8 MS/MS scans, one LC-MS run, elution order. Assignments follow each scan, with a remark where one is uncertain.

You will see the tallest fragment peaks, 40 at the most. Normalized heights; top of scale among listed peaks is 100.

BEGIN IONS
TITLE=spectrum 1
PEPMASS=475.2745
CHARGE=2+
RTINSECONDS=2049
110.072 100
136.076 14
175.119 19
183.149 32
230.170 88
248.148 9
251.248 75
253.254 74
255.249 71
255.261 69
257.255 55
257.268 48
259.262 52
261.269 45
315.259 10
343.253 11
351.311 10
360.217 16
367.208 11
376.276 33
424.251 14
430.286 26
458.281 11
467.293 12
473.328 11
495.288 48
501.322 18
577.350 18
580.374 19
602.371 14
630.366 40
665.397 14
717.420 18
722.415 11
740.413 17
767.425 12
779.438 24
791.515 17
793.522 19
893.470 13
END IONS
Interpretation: no peptide assigned

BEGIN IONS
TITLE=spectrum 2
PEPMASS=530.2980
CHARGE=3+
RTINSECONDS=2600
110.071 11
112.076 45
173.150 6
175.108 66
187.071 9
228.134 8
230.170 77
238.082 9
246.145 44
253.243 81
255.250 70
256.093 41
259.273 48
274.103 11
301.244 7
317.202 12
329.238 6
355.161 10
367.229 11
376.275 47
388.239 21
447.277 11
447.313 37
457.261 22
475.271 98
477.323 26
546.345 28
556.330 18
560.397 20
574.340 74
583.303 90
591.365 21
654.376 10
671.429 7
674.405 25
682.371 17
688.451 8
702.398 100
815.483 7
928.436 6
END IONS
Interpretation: (tmt)-HTDVMDAITK(tmt)
Est. probability: 0.85
Other candidates: none found
Peak labels:
583.303  b3
230.170  cleaved tag
376.275  y1
477.323  y2
682.371  b4
367.229  b1
110.071  imm. H
654.376  a4
928.436  b6

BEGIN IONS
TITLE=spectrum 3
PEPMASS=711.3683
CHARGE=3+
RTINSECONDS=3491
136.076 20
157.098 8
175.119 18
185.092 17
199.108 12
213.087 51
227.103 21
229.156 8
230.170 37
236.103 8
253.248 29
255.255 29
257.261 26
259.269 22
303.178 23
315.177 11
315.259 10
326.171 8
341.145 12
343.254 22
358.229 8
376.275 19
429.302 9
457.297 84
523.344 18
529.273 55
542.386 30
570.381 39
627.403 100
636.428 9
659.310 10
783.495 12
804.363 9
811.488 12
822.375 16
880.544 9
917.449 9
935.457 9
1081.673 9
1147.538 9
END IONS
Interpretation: no confident match

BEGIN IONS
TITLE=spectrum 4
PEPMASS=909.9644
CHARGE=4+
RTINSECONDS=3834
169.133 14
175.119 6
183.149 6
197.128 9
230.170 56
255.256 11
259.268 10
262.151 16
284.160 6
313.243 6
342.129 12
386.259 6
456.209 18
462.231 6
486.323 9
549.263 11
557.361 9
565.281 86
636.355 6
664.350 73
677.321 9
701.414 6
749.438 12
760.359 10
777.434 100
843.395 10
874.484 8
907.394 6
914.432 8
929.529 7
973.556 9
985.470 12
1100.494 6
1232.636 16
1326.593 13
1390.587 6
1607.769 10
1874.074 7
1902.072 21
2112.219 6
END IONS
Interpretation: (tmt)-YGDVLPVSGDLAQK(tmt)PIAPEDAAM(ox)M(ox)QSAESR
Est. probability: 0.90
Other candidates: none found
Peak labels:
777.434  b5
565.281  b3
664.350  b4
230.170  cleaved tag
1902.072  b14
456.209  int. PVSGD
262.151  y2
1232.636  b10
169.133  int. PV-CO
749.438  a5
342.129  int. PED
549.263  y5
760.359  y7-CH4SO
197.128  int. PV
486.323  int. QK(tmt)
557.361  int. AQK(tmt)
677.321  y6
973.556  b7
874.484  b6
1874.074  a14
175.119  y1
462.231  y4
2112.219  b16
1390.587  y13-CH4SO
907.394  y8-CH4SO
636.355  a4
284.160  int. PVS

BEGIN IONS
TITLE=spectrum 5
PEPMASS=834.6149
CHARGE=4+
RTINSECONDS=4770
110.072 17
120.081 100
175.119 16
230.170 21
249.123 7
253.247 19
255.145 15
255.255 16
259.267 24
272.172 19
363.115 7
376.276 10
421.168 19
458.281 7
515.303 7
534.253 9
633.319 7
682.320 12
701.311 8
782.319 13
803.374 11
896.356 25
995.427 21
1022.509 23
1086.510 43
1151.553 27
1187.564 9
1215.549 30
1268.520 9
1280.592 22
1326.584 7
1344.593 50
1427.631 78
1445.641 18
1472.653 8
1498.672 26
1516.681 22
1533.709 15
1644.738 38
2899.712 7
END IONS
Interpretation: [+229.1629]-DGLM[+15.9949]ATHDEETAQFFEGTDVNC[+45.9877]VLC[+45.9877]PR
Est. probability: 0.90
Other candidates: none found
Peak labels:
120.081  imm. F
1427.631  b11-H2O
1344.593  b10
1086.510  b8
1644.738  b13
1215.549  b9
1151.553  b9-CH4SO
1498.672  b12-H2O
896.356  y7
1022.509  b8-CH4SO
1516.681  b12
1280.592  b10-CH4SO
230.170  cleaved tag
995.427  y8
272.172  y2
421.168  y3
1445.641  b11
110.072  imm. H
175.119  y1
255.145  y2-NH3
782.319  y6
1268.520  y11
534.253  y4
363.115  int. VNC[+45.9877]
515.303  b3
1326.584  b10-H2O
633.319  y5

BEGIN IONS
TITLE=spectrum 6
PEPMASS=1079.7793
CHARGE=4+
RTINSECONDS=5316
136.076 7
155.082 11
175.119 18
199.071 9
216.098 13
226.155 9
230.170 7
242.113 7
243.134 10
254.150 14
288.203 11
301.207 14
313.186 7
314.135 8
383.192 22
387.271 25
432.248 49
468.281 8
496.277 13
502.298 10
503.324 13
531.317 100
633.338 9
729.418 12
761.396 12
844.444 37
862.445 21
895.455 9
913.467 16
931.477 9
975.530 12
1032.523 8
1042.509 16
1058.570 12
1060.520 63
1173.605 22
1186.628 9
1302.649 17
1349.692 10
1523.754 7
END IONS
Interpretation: (tmt)-AMVPTDSEIENTNISPGVELVESSSSYQM(ox)LTQMDVLR
Est. probability: 0.90
Other candidates: none found
Peak labels:
531.317  b3
1060.520  b8
432.248  b2
844.444  b6
387.271  y3
383.192  int. PGVE
1173.605  b9
862.445  y7
175.119  y1
1302.649  b10
913.467  b7-H2O
1042.509  b8-H2O
254.150  int. PGV
301.207  b1
496.277  int. PGVEL
216.098  int. NT
503.324  a3
761.396  y6
729.418  b5
975.530  y8
1058.570  y9-CH4SO
155.082  int. PG
288.203  y2
502.298  y4
243.134  int. EI
1349.692  y11-CH4SO
633.338  y5
931.477  b7
1186.628  y10-CH4SO
1032.523  a8
314.135  int. PTD
136.076  imm. Y
230.170  cleaved tag
242.113  int. SPG
1523.754  y13-CH4SO

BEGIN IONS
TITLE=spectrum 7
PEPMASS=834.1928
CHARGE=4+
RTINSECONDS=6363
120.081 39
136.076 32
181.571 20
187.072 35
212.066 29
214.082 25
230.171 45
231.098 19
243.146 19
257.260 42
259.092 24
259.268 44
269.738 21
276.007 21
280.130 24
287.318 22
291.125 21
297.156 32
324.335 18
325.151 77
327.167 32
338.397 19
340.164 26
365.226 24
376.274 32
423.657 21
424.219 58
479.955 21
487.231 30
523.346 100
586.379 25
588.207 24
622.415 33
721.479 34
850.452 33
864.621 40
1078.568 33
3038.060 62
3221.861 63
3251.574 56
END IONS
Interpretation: not identified

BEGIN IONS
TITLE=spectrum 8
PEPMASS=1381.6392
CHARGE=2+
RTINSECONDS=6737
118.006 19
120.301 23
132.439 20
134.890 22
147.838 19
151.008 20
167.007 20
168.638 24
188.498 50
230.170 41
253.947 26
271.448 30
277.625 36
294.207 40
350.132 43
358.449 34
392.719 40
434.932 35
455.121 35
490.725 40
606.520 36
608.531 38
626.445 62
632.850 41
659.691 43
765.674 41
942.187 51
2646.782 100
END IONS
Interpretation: not identified

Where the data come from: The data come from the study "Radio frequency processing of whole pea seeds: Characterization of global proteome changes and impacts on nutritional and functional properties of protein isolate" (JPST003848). This sample is of Lathyrus oleraceus subsp. oleraceus origin. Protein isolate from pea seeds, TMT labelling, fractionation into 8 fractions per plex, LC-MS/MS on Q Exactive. Recorded for this sample: material: seed protein isolate. Digested with trypsin. The instrument was Q Exactive.